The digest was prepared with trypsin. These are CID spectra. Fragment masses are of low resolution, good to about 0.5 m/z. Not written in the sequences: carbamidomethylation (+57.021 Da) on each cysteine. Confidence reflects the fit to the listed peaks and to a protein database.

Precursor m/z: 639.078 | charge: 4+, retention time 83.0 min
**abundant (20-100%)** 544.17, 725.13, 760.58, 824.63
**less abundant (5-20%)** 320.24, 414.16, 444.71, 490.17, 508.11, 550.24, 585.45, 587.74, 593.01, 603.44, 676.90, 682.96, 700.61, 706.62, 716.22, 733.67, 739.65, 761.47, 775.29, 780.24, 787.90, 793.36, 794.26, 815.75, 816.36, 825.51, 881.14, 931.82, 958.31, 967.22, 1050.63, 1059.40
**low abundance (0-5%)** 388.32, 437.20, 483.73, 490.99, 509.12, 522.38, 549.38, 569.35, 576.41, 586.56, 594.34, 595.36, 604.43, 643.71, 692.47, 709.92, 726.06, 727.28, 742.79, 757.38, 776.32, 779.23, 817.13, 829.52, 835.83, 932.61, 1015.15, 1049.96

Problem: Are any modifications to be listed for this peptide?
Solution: No modification to report.

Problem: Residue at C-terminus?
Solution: That is lysine (K).

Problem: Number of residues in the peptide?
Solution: Length: 22 residues.

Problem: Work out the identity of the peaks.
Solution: 569.35 y_4 | 716.22 y_5 +F | 593.01 y_9²⁺ | 725.13 y_11²⁺ +YT | 760.58 y_12²⁺ +A | 824.63 y_13²⁺ +Q | 881.14 y_14²⁺ +L | 587.74 y_14³⁺ | 967.22 y_16²⁺ +AT | 706.62 y_18³⁺ +AL | 437.20 b_4 | 508.11 b_5 +A | 793.36 b_8 +LAT | 490.17 b_5-H2O | 775.29 b_8-H2O | 544.17 b_11-H2O²⁺ or y_13-H2O³⁺ | 815.75 y_13-NH3²⁺ or y_13-H2O²⁺ | 490.99 b_5-H2O+i | 776.32 b_8-H2O+i

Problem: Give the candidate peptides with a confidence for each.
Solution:
- SSYVALATLQAYTSMHLFFQFK, 99%

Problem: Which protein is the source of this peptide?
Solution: Neurexin-1 (Nrxn1, Q9CS84, Mus musculus), residues 920 to 941; number of other genes with the same peptide: 2.

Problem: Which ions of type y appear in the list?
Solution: y4, y5, y9, y11, y12, y13, y14, y16 and y18.

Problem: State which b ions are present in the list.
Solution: b4, b5 and b8.